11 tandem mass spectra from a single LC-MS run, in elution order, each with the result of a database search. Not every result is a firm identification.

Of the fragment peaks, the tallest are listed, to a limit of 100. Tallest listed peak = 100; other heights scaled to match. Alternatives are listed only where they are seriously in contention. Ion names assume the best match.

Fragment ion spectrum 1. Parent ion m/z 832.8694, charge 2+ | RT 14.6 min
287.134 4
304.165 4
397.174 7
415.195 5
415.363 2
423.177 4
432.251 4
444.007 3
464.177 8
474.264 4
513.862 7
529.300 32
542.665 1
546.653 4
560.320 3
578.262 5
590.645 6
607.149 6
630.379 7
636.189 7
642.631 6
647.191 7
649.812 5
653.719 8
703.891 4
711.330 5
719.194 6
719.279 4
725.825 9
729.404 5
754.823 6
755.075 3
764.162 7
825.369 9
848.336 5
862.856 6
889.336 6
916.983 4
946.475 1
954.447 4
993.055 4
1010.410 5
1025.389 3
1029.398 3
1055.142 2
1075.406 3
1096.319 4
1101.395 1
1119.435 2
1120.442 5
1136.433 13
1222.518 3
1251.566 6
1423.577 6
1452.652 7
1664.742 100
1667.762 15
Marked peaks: y4 (432.251), y5 +P (529.300), y7 +TV (729.404), y9 +GC(cam) (946.475), b3 +TNA (287.134), b4 +Q (415.195), b7 +GSC(cam) (719.279), b11 (1136.433), b11-NH3 (1119.435), precursor (1664.742)
Suggested sequence: TNAQGSC(cam)GC(cam)TVPTSPK
Est. probability: 0.75
Competing matches: none in contention

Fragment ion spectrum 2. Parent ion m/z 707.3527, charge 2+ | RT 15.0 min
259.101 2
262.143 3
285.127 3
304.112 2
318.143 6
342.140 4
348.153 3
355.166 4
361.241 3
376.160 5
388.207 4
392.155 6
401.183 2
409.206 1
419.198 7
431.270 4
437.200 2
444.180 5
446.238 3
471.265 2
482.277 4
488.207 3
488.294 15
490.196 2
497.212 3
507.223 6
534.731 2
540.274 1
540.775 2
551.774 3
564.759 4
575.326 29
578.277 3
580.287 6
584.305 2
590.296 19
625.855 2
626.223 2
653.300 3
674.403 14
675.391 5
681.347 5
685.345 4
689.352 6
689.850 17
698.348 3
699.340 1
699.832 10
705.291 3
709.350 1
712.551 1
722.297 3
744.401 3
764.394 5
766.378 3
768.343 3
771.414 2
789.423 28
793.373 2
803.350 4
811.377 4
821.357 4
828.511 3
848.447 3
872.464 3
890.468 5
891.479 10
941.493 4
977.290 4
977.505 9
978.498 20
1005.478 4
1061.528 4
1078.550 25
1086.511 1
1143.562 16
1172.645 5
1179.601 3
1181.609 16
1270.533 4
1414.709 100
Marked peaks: y3 +AK(cam)R (431.270), y4 +G (488.294), y5 +S (575.326), y6 +V (674.403), y7 +D (789.423), y8 +T (890.468), y9 +S (977.505), y10 +T (1078.550), y11 +T (1179.601), y11^2 (590.296), b4 (437.200), y4-NH3 (471.265), y7-H2O (771.414), y8-H2O (872.464), y10-NH3 (1061.528), b3-H2O (318.143), b4-H2O (419.198), b7-H2O (722.297), b8-H2O (821.357), a4 (409.206), precursor-H2O^2 (698.348), STD internal (304.112)
Suggested sequence: SFTTSTDVSGAK(cam)R
Est. probability: 0.70
Competing matches: none in contention

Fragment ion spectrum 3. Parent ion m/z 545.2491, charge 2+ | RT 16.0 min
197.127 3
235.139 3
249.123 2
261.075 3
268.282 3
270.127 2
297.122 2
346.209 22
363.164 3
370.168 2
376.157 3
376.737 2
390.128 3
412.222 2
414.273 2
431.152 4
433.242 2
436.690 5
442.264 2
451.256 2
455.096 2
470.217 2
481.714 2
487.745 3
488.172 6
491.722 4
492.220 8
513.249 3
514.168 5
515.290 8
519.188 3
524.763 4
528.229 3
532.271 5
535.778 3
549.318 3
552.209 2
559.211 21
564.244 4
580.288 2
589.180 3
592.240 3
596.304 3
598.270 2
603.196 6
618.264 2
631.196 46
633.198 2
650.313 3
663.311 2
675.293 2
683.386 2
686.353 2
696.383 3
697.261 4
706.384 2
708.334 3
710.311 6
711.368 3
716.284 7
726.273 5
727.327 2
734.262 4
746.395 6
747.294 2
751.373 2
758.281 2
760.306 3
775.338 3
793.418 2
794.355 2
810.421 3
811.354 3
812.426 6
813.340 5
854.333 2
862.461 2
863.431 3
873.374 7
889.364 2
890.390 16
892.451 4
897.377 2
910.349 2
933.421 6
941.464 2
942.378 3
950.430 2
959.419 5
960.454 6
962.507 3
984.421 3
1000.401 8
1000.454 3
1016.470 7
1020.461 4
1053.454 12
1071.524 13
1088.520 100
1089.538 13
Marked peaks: y3 +AQK (346.209), y5 +D(al)I (598.270), y6 +E (727.327), y7 +Y (890.390), b3 +AQY (363.164), b5 +ED(al) (631.196), y4-NH3 (442.264), y7-NH3 (873.374), y7-H2O^2 (436.690), b6-H2O (726.273), a5 (603.196)
Suggested sequence: AQYEDIAQK with an aluminium ion in place of three protons (+23.958 Da) (unlocalised)
Est. probability: 0.90
Competing matches: none in contention
Protein: Keratin, type II cytoskeletal 1 (KRT1, P04264) | Location: 356-364 | Protein's organism: Homo sapiens

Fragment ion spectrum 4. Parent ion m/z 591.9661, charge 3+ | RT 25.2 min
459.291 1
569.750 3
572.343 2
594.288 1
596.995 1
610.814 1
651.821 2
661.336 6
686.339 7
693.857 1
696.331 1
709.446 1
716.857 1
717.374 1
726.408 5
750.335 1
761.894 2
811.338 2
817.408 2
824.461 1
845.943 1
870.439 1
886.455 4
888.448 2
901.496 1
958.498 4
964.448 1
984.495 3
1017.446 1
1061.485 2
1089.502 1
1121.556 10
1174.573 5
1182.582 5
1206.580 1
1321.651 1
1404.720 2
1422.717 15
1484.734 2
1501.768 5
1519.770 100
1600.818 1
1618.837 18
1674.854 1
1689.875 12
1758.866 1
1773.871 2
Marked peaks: y6 (726.408), y7 +C(cam) (886.455), y12^2 (693.857), b7 (817.408), b8 +A (888.448), b8-H2O (870.439)
Suggested sequence: K(cam)AMLANMAC(cam)SLIEHK
Est. probability: 0.30
Competing matches: KAM(cam)LANMAC(cam)SLIEHK, probability 0.05
The fragments leave the site open.

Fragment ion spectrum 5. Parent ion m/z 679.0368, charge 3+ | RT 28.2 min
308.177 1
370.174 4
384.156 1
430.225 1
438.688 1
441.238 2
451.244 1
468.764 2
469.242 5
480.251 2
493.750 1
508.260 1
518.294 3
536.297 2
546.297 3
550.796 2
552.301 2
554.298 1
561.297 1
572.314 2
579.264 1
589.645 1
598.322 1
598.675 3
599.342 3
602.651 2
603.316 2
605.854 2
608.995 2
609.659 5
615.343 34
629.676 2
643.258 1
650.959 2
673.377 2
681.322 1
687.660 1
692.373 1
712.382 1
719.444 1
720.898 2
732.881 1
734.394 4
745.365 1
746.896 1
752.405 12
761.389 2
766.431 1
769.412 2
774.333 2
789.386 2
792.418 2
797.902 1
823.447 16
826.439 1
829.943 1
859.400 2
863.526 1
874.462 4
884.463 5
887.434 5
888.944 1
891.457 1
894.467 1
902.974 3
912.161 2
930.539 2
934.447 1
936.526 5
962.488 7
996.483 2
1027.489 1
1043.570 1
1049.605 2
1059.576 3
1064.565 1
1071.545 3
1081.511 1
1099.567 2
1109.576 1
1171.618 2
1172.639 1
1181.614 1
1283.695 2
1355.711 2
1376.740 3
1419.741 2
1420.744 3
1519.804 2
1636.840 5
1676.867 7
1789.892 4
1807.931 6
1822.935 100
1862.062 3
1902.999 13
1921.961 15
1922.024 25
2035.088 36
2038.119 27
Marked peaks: y5 (518.294), y6 +P (615.343), y6^2 (308.177), y7 +H (752.405), y8 +A (823.447), y9 +I (936.526), y9^2 (468.764), y10 +I (1049.605), y18 (1822.935), y19 +V (1922.024), b10^2 (493.750), b11 +I (1099.567), b13 +IA (1283.695), b14 +H (1420.744), b18 (1789.892), y6-NH3 (598.322), y7-H2O (734.394), y17-H2O^2 (874.462), y18-H2O^2 (902.974), b17-NH3^2 (829.943), precursor (2035.088), PSAN internal (370.174), PSANV internal (469.242)
Suggested sequence: IVGET(-h2o)GGKDFIIAHPSANVK
Est. probability: 0.15
Competing matches: IVGETGGKD(-h2o)FIIAHPSANVK, probability 0.10; IVGE(-h2o)TGGKDFIIAHPSANVK, probability 0.10
The fragments leave the site open.

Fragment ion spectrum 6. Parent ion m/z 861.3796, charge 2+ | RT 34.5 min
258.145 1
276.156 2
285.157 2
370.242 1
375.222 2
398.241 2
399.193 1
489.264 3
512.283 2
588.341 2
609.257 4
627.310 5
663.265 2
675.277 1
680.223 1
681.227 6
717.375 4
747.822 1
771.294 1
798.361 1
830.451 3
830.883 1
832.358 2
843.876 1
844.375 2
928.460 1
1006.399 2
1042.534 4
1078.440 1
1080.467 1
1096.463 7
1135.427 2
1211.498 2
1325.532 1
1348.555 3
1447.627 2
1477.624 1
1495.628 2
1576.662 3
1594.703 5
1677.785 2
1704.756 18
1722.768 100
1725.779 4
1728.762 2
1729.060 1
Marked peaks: y2 +EK (276.156), y3 +V (375.222), y4 +N (489.264), y5 +V (588.341), y6 +E (717.375), y7 +I (830.451), y9 +PD (1042.534), y13^2 (747.822), b4 (285.157), b5 +I (398.241), b6 +N (512.283), b7 +D(fe) (680.223), y2-H2O (258.145), y8-NH3 (928.460), y13-NH3 (1477.624), y14-NH3 (1576.662)
Suggested sequence: GAVGINDPDIEVNVEK with an iron(III) ion in place of three protons (+52.911 Da); the site is not settled
Est. probability: 0.90
Competing matches: none in contention
Protein: Chemotaxis protein MotB (SAMN05444388_11065, A0A1M5SNU0) | Location: 123-138 | Protein's organism: Flavobacterium johnsoniae

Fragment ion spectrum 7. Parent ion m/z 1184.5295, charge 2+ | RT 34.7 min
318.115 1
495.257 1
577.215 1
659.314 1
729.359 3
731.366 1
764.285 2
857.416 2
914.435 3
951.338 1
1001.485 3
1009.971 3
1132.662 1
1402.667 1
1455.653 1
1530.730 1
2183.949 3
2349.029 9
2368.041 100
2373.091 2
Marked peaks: y4 (495.257), y6 +AY (729.359), y7 +Q (857.416), y8 +G (914.435), b5-H2O (577.215), b7-NH3 (764.285)
Suggested sequence: ADYNMSVGQSELASGQAYYNAK at M+1
Est. probability: 0.20
Competing matches: ADYNMSVGQ(deam)SELASGQAYYNAK, probability 0.20; ADYN(deam)MSVGQSELASGQAYYNAK, probability 0.05

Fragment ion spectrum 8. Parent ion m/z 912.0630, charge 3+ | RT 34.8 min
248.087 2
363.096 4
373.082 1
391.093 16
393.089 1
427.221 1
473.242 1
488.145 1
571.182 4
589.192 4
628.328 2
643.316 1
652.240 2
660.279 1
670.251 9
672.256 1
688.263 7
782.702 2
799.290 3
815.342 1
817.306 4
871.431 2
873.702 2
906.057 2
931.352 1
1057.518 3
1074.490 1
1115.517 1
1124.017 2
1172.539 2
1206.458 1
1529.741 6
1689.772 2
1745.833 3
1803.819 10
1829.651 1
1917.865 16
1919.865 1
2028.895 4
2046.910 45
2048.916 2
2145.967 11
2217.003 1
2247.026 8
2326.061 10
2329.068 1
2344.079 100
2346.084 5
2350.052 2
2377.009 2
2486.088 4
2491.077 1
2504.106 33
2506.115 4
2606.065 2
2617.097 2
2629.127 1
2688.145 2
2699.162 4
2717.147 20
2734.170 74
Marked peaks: none
Suggested sequence: not identified

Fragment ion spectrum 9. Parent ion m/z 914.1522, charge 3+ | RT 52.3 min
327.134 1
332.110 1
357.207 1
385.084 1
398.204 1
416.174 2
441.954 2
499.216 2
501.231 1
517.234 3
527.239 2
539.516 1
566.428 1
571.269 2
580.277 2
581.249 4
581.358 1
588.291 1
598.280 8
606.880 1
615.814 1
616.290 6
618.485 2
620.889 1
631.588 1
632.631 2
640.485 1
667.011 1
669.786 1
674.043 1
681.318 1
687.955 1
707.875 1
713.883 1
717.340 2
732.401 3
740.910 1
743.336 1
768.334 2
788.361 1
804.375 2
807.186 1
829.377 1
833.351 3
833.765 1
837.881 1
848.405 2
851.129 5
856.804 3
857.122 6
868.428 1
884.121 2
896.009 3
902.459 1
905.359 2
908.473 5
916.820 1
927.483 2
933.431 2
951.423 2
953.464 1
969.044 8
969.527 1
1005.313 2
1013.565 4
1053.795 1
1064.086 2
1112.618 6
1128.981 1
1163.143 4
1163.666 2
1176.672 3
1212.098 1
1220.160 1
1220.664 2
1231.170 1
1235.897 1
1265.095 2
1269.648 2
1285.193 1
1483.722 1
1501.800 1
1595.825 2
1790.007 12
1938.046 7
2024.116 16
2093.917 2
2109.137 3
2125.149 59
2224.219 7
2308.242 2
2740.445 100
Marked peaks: y14^2 (740.910), y17 +PLV (1790.007), y18^2 +F (969.044), y19 +S (2024.116), y20 +T (2125.149), y21 +V (2224.219), y21^2 (1112.618), y22^2 +T (1163.143), y23^2 +N (1220.160), b4 (416.174), b5 +T (517.234), b6 +V (616.290), b7 +T (717.340), b8 +S (804.375), b9 +F (951.423), b14 (1501.800), y14-NH3^2 (732.401), y22-NH3 (2308.242), b5-H2O (499.216), b6-H2O (598.280), b9-H2O (933.431), precursor-NH3^3 (908.473), precursor (2740.445), y23^2 iso1 (1220.664)
Suggested sequence: TAENTVTSFPLVQIAEIKPPVDAN(deam)GK
Est. probability: 0.65
Competing matches: TAENTVTSFPLVQ(deam)IAEIKPPVDANGK, probability 0.20
The fragments leave the site open.
Protein: Uncharacterized conserved protein (SAMN05444388_11022, A0A1M5SJA8) | Location: 66-91 | Protein's organism: Flavobacterium johnsoniae

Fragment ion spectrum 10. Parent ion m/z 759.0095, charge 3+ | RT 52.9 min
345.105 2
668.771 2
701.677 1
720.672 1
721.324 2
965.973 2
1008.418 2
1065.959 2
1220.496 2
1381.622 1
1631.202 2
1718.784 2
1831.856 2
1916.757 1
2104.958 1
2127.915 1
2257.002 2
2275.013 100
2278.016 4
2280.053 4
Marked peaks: none
Suggested sequence: unidentified

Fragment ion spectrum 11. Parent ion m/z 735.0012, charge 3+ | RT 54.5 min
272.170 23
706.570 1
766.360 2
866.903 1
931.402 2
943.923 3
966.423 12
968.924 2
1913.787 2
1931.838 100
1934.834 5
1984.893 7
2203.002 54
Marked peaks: none
Suggested sequence: no peptide assigned

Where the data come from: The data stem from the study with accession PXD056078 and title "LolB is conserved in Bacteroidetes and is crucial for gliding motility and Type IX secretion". Sampled organism(s): Flavobacterium johnsoniae. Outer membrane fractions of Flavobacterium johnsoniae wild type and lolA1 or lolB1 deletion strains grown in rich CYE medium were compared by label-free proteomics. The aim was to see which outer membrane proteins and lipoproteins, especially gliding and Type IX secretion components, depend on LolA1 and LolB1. Protease: trypsin. Recorded on timsTOF Pro.